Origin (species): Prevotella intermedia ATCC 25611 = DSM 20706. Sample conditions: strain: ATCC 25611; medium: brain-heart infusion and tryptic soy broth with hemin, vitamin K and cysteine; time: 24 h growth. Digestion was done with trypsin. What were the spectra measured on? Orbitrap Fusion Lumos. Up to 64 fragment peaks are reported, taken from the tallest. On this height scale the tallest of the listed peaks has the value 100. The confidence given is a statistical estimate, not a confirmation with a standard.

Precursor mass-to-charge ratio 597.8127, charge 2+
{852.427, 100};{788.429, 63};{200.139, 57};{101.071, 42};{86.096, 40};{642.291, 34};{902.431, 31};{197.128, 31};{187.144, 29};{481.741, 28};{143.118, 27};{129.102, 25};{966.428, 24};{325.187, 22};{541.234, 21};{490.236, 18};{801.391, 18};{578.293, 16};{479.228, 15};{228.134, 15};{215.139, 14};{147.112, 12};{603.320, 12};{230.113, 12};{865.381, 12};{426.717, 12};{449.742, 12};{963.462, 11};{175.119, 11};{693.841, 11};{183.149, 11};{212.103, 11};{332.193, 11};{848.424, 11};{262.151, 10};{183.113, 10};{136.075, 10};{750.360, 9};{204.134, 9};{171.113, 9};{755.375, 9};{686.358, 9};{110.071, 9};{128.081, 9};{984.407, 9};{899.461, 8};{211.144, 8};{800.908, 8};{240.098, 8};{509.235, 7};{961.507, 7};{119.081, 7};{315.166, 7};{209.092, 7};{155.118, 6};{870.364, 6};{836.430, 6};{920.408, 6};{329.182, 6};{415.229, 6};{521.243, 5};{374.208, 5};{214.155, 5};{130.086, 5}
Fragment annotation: 147.112 = y1, 204.134 = y2, 332.193 = y3, 642.291 = y5, 755.375 = y6, 852.427 = y7, 426.717 = y7++, 215.139 = b2, 129.102 = y1-H2O, 130.086 = y1-NH3, 315.166 = y3-NH3, 963.462 = y8-NH3, 197.128 = b2-H2O, 325.187 = b3-H2O, 187.144 = a2, 521.243 = int(PIFM(+31.99)), 86.096 = Imm-L/I, 101.071 = Imm-Q
Match: LTQPIFM(+31.99)QGK
Conf.: 0.90
Lower-ranked matches: none in contention
Molecular formula: C53H87N13O16S | Backbone bonds with an ion: 7 of 9 | Stretches of unproven order: L1-T2, F6-M7